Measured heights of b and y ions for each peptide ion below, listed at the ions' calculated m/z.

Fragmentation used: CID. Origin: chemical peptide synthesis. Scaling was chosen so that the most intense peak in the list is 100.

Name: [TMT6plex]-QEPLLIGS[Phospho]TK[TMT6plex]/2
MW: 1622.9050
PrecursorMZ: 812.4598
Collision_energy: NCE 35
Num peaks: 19
358.229 26 b1
376.276 36 y1
464.259 29 y6++
477.323 67 y2
487.271 100 b2
520.801 2 y7++
569.328 7 y8++
584.324 16 b3
633.849 8 y9++
644.322 8 y3
697.408 43 b4
701.343 25 y4
923.576 51 b6
927.511 9 y6
980.598 11 b7
1040.595 45 y7
1137.648 32 y8
1248.644 10 b9
1266.691 2 y9

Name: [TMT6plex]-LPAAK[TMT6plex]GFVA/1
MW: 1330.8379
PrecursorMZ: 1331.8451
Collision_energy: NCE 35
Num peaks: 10
511.344 2 b3
582.381 4 b4
750.471 7 y5
821.508 7 y6
892.545 1 y7
939.639 30 b5
989.598 100 y8
996.661 13 b6
1143.729 49 b7
1242.797 67 b8

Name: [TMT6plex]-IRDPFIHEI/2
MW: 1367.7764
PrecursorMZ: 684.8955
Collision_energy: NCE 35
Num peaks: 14
329.682 100 y5++
343.254 3 b1
398.203 5 y3
429.755 2 b5++
486.297 2 b6++
499.355 1 b2
511.287 1 y4
554.827 29 b7++
614.382 27 b3
619.348 33 b8++
755.409 15 y6
858.503 1 b5
971.588 10 b6
1026.537 2 y8

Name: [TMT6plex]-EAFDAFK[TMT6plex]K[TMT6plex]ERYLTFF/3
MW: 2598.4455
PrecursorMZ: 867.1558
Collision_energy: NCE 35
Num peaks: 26
313.155 1 y2
359.213 5 b1
430.250 3 b2
577.318 4 b3
634.358 3 b7++
666.879 2 y8++
690.350 1 y5
692.345 65 b4
763.382 21 b5
812.987 29 b8++
845.508 13 y9++
846.451 16 y6
877.508 7 b9++
910.451 3 b6
919.042 3 y10++
954.561 100 y11++
955.559 22 b10++
975.493 3 y7
1012.074 2 y12++
1037.090 2 b11++
1085.609 6 y13++
1093.632 3 b12++
1121.127 15 y14++
1144.156 5 b13++
1332.751 2 y8
1754.009 1 b9

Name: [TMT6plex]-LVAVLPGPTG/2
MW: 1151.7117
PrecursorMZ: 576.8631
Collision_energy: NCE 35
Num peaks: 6
274.140 2 y3
428.214 84 y5
541.298 7 y6
612.428 8 b4
725.512 100 b5
879.586 2 b7

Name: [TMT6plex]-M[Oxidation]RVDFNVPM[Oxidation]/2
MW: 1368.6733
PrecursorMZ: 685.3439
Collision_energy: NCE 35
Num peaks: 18
263.106 79 y2
362.174 7 y3
374.205 8 b4++
377.206 1 b1
447.739 2 b5++
476.217 2 y4
504.760 20 b6++
533.307 3 b2
554.295 86 b7++
602.821 49 b8++
623.286 20 y5
632.375 6 b3
747.402 42 b4
894.471 4 b5
993.482 2 y8
1008.513 10 b6
1107.582 100 b7
1204.635 2 b8

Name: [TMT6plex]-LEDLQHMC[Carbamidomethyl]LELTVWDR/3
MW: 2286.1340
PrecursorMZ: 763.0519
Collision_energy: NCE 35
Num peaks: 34
290.146 2 y2
343.254 5 b1
472.297 5 b2
476.225 12 y3
483.266 70 b6++
548.787 30 b7++
575.294 21 y4
587.324 56 b3
596.295 5 y9++
628.802 100 b8++
661.815 7 y10++
676.341 30 y5
685.344 37 b9++
700.408 14 b4
730.345 51 y11++
749.865 51 b10++
789.425 26 y6
794.374 2 y12++
806.407 35 b11++
828.466 65 b5
850.916 44 y13++
856.931 7 b12++
906.465 7 b13++
908.429 5 y14++
918.468 30 y7
965.525 19 b6
972.951 7 y15++
999.505 5 b14++
1031.552 23 y8
1057.018 16 b15++
1096.566 5 b7
1191.583 33 y9
1322.623 21 y10
1369.681 7 b9

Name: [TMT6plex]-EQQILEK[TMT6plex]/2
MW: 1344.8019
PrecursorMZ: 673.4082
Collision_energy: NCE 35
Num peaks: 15
359.213 62 b1
366.247 2 y4++
376.276 100 y1
430.276 7 y5++
487.271 44 b2
494.305 13 y6++
505.318 56 y2
615.330 60 b3
618.402 98 y3
728.414 73 b4
731.486 40 y4
841.498 42 b5
859.545 27 y5
970.541 84 b6
987.604 53 y6

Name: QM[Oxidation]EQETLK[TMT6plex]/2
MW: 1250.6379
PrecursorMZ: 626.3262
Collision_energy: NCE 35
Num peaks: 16
276.101 3 b2
360.229 1 y4++
376.276 100 y1
405.144 6 b3
424.258 3 y5++
488.779 4 y6++
489.360 48 y2
533.202 3 b4
562.297 6 y7++
590.407 60 y3
662.245 4 b5
719.450 28 y4
763.293 3 b6
847.509 8 y5
876.377 8 b7
976.551 13 y6

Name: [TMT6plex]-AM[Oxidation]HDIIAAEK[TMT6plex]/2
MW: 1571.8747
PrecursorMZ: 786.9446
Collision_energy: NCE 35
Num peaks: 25
301.207 18 b1
376.276 63 y1
407.210 2 b5++
448.243 7 b2
463.752 2 b6++
499.271 4 b7++
505.318 24 y2
534.789 2 b8++
563.327 4 y8++
576.355 34 y3
585.302 12 b3
599.310 3 b9++
636.845 26 y9++
647.393 61 y4
700.329 64 b4
760.477 55 y5
813.413 20 b5
873.561 100 y6
926.497 26 b6
988.588 31 y7
997.534 18 b7
1068.571 15 b8
1125.646 26 y8
1197.614 28 b9
1272.682 8 y9

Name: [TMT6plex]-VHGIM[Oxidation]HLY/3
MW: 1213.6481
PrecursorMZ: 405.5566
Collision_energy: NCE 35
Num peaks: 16
182.081 9 y1
233.652 9 b2++
262.163 3 b3++
295.165 11 y2
318.705 3 b4++
329.239 5 b1
375.186 6 y6++
392.223 5 b5++
460.752 100 b6++
466.298 7 b2
517.294 27 b7++
523.319 2 b3
579.260 6 y4
636.403 2 b4
749.365 3 y6
783.438 3 b5

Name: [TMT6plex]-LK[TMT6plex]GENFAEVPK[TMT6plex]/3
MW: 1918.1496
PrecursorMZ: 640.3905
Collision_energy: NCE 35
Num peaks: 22
237.168 1 y2++
343.254 1 b1
350.760 2 b2++
376.276 7 y1
379.270 1 b3++
443.792 9 b4++
473.328 67 y2
500.813 9 b5++
572.397 9 y3
574.347 24 b6++
609.866 31 b7++
674.387 100 b8++
700.512 1 b2
701.440 9 y4
723.922 62 b9++
772.477 8 y5
788.959 4 y10++
886.576 1 b4
919.545 2 y6
1033.588 2 y7
1347.767 2 b8
1446.836 3 b9